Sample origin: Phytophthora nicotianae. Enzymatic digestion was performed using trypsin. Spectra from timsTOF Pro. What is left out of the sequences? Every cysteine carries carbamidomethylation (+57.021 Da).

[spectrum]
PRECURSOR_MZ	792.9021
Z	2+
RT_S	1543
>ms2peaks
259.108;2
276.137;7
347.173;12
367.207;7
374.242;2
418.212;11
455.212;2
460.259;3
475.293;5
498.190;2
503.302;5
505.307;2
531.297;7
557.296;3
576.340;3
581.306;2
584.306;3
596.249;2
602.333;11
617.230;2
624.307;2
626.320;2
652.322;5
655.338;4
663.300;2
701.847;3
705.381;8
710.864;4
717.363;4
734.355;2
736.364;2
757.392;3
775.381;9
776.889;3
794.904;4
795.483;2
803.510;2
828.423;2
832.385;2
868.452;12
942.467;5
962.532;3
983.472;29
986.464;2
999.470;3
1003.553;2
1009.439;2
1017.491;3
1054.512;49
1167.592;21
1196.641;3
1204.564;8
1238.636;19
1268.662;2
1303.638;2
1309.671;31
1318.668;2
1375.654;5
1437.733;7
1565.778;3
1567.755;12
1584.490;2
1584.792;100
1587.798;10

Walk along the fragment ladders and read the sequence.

Precursor at m/z 792.9021 and 2+, hence neutral mass 1583.790 Da.

y ions, from the C-terminus, starting at water plus a proton (19.018):
y? 374.242: +355.224 = a gap of unknown composition
y? 475.293: +101.051 = T
y? 576.340: +101.047 = T
y? 705.381: +129.041 = E
y? 868.452: +163.071 = Y
y? 983.472: +115.020 = D
y? 1054.512: +71.040 = A
y? 1167.592: +113.080 = L/I
y? 1238.636: +71.044 = A
y? 1309.671: +71.035 = A
y? 1437.733: +128.062 = Q
From the final y ion to the whole peptide (MH+): 147.06 = F

Beginning at a proton (1.007), read the b ions from the N-terminus:
b2 276.137: +275.130 = a gap (could be F + Q, or K + M(+15.99), in either order)
b3 347.173: +71.036 = A
b4 418.212: +71.039 = A
b5 531.297: +113.085 = L/I
b6 602.333: +71.036 = A
b7 717.363: +115.030 = D

Together the steps give FQAALADYETT[355.224], with each open stretch written as its mass. L stands for leucine or isoleucine, which have the same mass.

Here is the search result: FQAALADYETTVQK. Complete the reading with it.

VQK accounts for the 355.224 gap (calc. 355.222).
Peptide mass: 1583.783 Da (calculated).

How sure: confident
Peak annotations: y3+ = 374.242, y4+ = 475.293, y5+ = 576.340, y6+ = 705.381, y7+ = 868.452, y8+ = 983.472, y9+ = 1054.512, y10+ = 1167.592, y10++ = 584.306, y11+ = 1238.636, y12+ = 1309.671, y12++ = 655.338, y13+ = 1437.733, b2+ = 276.137, b3+ = 347.173, b4+ = 418.212, b5+ = 531.297, b6+ = 602.333, b7+ = 717.363, y13-NH3++ = 710.864, b2-NH3+ = 259.108, a5+ = 503.302